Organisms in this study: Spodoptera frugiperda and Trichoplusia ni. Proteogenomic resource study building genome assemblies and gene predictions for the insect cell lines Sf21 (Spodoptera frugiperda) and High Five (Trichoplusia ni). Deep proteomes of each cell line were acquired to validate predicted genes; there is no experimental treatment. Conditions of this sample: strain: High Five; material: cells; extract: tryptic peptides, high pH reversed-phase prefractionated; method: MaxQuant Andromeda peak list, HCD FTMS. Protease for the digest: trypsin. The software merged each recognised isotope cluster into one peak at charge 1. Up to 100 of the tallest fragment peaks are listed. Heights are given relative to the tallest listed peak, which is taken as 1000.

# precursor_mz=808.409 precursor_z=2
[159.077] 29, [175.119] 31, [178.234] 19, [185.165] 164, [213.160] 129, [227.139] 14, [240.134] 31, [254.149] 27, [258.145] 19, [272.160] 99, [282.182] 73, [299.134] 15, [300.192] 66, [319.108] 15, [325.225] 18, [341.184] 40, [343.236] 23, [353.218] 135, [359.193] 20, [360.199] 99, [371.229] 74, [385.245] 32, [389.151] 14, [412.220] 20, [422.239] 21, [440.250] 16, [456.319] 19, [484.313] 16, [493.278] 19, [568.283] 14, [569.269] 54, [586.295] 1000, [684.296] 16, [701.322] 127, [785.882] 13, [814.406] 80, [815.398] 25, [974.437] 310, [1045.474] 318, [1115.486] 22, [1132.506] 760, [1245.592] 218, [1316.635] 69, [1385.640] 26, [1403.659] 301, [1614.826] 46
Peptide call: LVSALSAC(cam)LDPEGQR [near certain, 99%]
Theoretical neutral mass: 1614.8036 Da | Share of listed intensity explained: 94% | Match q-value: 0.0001 | Observed mass: 1614.803 Da
Peak assignments: 159.077 int. SA | 175.119 y1 | 185.165 a2 | 213.160 b2 | 240.134 int. VSA-H2O | 254.149 int. SAL-H2O | 258.145 int. VSA | 272.160 int. SAL | 282.182 b3-H2O | 300.192 b3 | 319.108 int. SAC(cam) | 343.236 a4 | 353.218 b4-H2O | 359.193 int. SALS | 360.199 y3 | 371.229 b4 | 389.151 int. C(cam)LD | 456.319 a5 | 484.313 b5 | 568.283 y5-H2O | 569.269 y5-NH3 | 586.295 y5 | 684.296 y6-NH3 | 701.322 y6 | 814.406 y7 | 974.437 y8 | 1045.474 y9 | 1115.486 y10-NH3 | 1132.506 y10 | 1245.592 y11 | 1316.635 y12 | 1385.640 y13-H2O | 1403.659 y13